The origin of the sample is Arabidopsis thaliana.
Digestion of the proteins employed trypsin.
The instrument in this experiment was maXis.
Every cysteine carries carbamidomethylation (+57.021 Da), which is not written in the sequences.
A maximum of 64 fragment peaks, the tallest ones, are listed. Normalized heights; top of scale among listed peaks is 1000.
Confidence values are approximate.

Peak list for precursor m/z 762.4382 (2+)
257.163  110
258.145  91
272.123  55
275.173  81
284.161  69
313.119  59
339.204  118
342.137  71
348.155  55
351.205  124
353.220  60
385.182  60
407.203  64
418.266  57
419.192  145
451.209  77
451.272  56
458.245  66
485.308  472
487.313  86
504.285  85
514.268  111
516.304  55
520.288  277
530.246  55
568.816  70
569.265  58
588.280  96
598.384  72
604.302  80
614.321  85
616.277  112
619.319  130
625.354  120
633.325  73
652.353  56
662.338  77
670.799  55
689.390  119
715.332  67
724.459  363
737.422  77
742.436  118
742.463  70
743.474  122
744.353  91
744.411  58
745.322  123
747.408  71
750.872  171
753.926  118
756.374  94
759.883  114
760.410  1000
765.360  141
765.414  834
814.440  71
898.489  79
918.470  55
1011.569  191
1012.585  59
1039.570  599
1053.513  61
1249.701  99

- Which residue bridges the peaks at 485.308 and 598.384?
  A residue mass of 113.084, that of leucine or isoleucine (L/I), matches the observed gap of 113.076.

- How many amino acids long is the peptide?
  The peptide has 13 residues.

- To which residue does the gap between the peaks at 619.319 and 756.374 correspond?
  Taking the difference yields 137.055, in agreement with histidine (H), residue mass 137.059.

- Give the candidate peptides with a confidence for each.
  #1 RVSFEHGLLPIQK (prob. 99%)

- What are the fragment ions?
  y2 +QK 275.173 | y4 +PI 485.308 | y5 +L 598.384 | b5 619.319 | b6 +H 756.374 | b7++ +G 407.203 | b9 +LL 1039.570 | b9++ 520.288 | b10++ +P 568.816 | b11 +I 1249.701 | b11++ 625.354 | b12++ +Q 689.390 | y2-H2O 257.163 | y2-NH3 258.145 | a9 1011.569 | prec-NH3++ 753.926 | int. PIQ 339.204

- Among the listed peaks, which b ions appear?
  b5, b6, b7, b9, b10, b11 and b12.